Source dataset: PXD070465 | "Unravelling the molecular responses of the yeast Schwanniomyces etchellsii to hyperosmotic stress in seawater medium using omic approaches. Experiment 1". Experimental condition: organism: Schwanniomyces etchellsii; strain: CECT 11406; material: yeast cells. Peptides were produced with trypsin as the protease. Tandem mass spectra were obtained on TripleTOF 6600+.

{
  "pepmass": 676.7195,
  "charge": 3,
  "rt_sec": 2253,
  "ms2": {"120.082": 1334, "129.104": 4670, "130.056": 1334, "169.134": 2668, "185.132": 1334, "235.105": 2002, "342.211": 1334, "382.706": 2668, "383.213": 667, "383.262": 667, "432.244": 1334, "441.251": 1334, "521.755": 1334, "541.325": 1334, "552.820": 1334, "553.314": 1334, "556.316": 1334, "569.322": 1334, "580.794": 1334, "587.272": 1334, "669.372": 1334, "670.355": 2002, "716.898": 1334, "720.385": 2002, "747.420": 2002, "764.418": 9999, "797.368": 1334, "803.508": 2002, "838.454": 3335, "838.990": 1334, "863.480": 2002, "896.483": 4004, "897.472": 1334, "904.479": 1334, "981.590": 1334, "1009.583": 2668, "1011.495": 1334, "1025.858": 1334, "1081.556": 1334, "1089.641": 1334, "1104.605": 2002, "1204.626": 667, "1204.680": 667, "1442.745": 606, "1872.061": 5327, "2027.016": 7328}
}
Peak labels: 553.31 = y5; 764.42 = y7 +PN; 382.71 = y7++; 863.48 = y8 +V; 432.24 = y8++; 552.82 = y11++ +AGL; 838.45 = y16++; 1872.06 = y18 +PV; 129.10 = a2; 441.25 = PVML internal
Call: GVPVMLLDVAGLVPNAHLGR (confidence 0.90)
Modified residues: none
Monoisotopic mass: 2027.1350 Da
Bonds covered: 6 of 19
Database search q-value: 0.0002
Neutral mass: 2027.137 Da